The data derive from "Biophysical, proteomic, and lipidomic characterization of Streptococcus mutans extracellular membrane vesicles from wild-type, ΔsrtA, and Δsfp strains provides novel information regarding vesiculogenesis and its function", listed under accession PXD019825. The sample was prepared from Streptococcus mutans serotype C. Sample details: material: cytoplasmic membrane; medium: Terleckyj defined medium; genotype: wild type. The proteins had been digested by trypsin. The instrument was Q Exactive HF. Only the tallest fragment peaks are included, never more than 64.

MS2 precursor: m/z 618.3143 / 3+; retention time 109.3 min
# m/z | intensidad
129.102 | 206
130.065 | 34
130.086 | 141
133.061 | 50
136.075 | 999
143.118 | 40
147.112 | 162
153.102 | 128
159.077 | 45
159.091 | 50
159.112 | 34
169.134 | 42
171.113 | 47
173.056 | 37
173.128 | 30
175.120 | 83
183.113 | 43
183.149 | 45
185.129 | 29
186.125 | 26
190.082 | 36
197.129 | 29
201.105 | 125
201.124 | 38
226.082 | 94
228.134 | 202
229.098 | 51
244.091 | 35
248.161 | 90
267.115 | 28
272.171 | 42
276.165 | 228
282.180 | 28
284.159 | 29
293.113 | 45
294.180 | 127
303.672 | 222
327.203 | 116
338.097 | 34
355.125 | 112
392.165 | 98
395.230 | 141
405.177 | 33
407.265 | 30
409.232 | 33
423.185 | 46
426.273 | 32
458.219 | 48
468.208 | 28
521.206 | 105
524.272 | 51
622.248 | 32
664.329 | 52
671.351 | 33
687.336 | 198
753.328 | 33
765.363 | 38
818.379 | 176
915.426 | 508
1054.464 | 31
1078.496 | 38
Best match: LNVVTTFYPMYEFTK (90%)
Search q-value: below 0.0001; Species: Streptococcus mutans; Neutral mass: 1851.921 Da; Order not shown by the fragments: L1-N2, T5-F7
Matched peaks:
129.102  y1-H2O+
130.086  y1-NH3+
136.075  imm. Y
147.112  y1+
173.128  int VT-CO
183.113  int VT-H2O
201.124  int VT
228.134  b2+
248.161  y2+
293.113  int YE
327.203  b3+
392.165  int YPM
395.230  y3+
426.273  b4+
458.219  y7++
521.206  int PMYE
524.272  y4+
687.336  y5+
818.379  y6+
915.426  y7+
1078.496  y8+